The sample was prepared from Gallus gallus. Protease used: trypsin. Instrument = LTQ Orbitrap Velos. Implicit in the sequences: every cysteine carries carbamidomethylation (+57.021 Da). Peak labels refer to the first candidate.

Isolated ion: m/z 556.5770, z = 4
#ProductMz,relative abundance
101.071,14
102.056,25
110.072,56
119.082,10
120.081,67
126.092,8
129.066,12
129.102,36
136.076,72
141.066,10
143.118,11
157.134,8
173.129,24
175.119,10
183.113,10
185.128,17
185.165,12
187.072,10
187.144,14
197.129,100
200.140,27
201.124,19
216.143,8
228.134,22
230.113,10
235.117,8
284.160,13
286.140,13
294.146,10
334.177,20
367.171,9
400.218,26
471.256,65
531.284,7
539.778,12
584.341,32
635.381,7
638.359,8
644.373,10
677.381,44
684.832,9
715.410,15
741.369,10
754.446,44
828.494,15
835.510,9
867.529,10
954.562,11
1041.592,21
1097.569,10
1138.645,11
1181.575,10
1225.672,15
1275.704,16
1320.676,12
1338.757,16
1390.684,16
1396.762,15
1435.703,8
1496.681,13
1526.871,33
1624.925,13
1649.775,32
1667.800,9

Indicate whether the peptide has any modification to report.
Yes, this peptide has a heavy SILAC label on R21.

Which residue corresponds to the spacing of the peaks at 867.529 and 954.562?
The gap equals 87.033 and corresponds to serine (S), which has a residue mass of 87.032.

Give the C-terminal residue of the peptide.
R (arginine).

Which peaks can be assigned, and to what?
110.072  imm(H)
173.129  a2
183.113  b2-H2O
185.128  y1
201.124  b2
284.160  b3-H2O
400.218  y3
471.256  y4
584.341  y5
638.359  y12²⁺
754.446  y7
835.510  b8
867.529  y8
954.562  y9
1041.592  y10
1275.704  y12
1338.757  b13-H2O
1526.871  b15
1624.925  y15

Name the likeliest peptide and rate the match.
LSTLALHVLPHSSIGILATNR[Label:13C(6)15N(4)] [firm, 99%]